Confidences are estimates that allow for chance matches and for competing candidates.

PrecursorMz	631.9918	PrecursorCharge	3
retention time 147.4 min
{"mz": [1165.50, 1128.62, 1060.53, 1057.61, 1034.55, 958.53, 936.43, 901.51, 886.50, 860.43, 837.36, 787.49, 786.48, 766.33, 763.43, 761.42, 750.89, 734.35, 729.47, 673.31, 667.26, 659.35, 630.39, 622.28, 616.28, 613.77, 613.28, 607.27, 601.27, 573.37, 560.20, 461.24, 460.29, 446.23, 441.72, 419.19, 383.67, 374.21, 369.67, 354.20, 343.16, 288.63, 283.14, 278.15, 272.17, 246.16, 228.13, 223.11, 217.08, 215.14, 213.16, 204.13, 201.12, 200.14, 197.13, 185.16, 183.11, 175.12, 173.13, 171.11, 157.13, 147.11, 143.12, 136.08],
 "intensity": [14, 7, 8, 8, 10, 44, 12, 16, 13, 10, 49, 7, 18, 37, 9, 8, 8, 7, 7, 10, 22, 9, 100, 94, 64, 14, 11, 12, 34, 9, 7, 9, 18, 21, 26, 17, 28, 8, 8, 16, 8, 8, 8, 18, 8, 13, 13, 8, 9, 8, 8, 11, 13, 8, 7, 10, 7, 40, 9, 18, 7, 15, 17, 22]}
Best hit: HTNPC(cam)GVAVGDGVGIALTR, high
Modifications: carbamidomethylation on C5
Chemical formula: C79H132N26O26S
Calculated mass: 1892.9527 Da
Measured neutral mass: 1892.954 Da
Residues the ladder does not order: H1-G6, A16-T18
Marked peaks:
143.12 → VA-CO internal
171.11 → VA internal
175.12 → y(1)
197.13 → LT-H2O internal
215.14 → LT internal
228.13 → GVA internal
383.67 → b(7)++
419.19 → b(8)++
460.29 → y(4)
573.37 → y(5)
630.39 → y(6)
667.26 → b(6)
729.47 → y(7)
766.33 → b(7)
786.48 → y(8)
837.36 → b(8)
860.43 → b(18)++
901.51 → y(9)
936.43 → b(9)
958.53 → y(10)
1057.61 → y(11)
1128.62 → y(12)
1165.50 → b(12)

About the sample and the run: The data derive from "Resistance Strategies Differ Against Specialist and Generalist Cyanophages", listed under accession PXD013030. Experimental condition: organism: Synechococcus; treatment: cyanophage infection. Digestion protease: trypsin. The instrument in this experiment was Q Exactive; ions were fragmented by HCD.